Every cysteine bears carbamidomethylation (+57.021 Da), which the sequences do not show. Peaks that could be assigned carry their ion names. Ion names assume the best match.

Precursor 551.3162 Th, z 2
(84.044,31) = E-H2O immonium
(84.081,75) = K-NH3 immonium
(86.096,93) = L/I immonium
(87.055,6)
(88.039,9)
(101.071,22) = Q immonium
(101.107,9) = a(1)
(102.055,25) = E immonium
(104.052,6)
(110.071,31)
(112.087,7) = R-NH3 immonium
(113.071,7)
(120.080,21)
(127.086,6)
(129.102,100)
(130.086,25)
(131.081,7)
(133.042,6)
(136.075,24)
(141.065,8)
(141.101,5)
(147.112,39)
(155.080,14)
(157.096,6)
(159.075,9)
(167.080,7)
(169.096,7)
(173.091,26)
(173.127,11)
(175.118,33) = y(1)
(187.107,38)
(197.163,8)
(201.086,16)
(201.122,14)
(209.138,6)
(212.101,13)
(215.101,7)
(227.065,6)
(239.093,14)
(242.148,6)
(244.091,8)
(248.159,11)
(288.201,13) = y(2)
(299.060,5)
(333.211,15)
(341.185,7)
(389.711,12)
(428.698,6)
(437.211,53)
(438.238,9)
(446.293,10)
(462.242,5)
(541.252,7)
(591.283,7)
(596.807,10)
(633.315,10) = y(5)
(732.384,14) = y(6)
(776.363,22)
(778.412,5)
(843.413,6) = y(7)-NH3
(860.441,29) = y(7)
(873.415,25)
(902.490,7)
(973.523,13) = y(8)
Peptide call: KIQVESELR
Confidence in the match: near certain, 99%
Theoretical neutral mass: 1100.6190 Da
Error: -1.0 ppm
Matched intensity: 34%
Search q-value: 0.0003
Protein: Envoplakin-like (LOC115575925, A0A671U1Y1)
Neutral mass: 1100.618 Da
Residues whose order the peaks leave open: E5-E7

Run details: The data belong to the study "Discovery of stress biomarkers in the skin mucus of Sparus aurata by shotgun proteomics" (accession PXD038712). This one is from Sparus aurata. Recorded for this sample: material: skin mucus; treatment: hypoxia. The enzyme used for digestion was trypsin. Recorded on Q Exactive.